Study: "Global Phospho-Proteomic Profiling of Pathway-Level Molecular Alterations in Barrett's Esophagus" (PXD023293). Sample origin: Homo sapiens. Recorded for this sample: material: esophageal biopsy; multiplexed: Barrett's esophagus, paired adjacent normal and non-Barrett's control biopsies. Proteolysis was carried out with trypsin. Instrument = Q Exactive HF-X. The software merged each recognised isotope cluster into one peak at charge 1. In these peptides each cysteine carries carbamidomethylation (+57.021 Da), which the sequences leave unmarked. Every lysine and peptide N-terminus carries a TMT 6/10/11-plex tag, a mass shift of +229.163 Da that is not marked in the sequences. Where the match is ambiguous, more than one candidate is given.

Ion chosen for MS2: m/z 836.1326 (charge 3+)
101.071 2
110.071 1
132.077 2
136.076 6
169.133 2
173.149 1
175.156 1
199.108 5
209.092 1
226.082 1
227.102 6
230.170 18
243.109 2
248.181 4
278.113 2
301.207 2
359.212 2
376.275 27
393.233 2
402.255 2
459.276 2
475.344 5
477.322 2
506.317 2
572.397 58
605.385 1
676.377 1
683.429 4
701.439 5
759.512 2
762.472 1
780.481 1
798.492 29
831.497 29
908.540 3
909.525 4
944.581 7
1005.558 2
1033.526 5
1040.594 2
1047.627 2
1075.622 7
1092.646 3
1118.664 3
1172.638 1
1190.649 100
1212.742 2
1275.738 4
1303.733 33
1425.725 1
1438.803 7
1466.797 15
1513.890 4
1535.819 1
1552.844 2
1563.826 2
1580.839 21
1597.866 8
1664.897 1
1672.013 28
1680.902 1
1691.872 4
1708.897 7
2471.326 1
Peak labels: 376.275 y1 +K, 475.344 y2 +V, 572.397 y3 +P, 701.439 y4 +E, 798.492 y5 +P, 1040.594 y7 +NQ, 359.212 b1 +E, 831.497 b3 +KD, 944.581 b4 +I, 1075.622 b5 +M, 1190.649 b6 +D, 1303.733 b7 +L, 1466.797 b8 +Y, 1580.839 b9 +N, 1708.897 b10 +Q, 683.429 y4-H2O, 780.481 y5-H2O, 908.540 y6-H2O, 909.525 y6-NH3, 1172.638 b6-H2O, 1563.826 b9-NH3, 1691.872 b10-NH3, 1047.627 a5, 1275.738 a7, 1438.803 a8, 1552.844 a9, 1680.902 a10, 199.108 int. PE-CO, 209.092 int. PE-H2O, 227.102 int. PE, 243.109 int. NQ, 278.113 int. YN, 101.071 Imm-Q, 136.076 Imm-Y, 230.170 tag ion
Candidates, best first:
- EKDIMDLYNQPEPVK [0.99]
Modifications: only the fixed ones
Bond coverage: 13 of 14
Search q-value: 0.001
Protein's organism: Homo sapiens
Observed mass: 2505.376 Da
Stretches of unproven order: K2-D3